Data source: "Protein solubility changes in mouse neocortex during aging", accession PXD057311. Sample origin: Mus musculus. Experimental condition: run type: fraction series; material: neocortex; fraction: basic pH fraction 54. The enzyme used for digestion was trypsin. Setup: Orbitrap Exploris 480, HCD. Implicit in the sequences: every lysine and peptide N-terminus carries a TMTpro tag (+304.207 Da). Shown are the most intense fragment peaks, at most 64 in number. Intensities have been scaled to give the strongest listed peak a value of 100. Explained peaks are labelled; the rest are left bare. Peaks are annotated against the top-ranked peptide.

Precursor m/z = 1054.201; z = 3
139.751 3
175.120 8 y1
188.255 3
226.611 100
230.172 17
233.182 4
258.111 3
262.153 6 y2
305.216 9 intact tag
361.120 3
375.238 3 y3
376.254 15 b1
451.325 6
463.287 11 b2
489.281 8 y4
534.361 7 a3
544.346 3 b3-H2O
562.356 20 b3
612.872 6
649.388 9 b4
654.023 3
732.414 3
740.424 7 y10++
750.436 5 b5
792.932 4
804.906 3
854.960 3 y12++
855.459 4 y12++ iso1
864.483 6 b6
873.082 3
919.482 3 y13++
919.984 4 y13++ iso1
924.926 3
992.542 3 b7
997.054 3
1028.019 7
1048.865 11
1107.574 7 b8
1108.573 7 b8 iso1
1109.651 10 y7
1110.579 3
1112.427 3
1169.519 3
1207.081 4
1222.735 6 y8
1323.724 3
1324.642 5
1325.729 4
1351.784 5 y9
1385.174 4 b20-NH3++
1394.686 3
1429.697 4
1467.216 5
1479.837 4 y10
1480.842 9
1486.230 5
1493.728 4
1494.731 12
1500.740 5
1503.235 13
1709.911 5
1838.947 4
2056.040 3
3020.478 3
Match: ASVSTNQDTDENDQELGMKNLSR
Conf.: near certain, 99%
Modified residues: only the fixed ones | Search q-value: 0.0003 | Protein: 182 kDa tankyrase-1-binding protein (Tnks1bp1, P58871) | Protein positions: 886-908 | Precursor neutral mass: 3159.581 Da | Order not fixed by the main ion series: T9-D10, N12-D13, G17-K19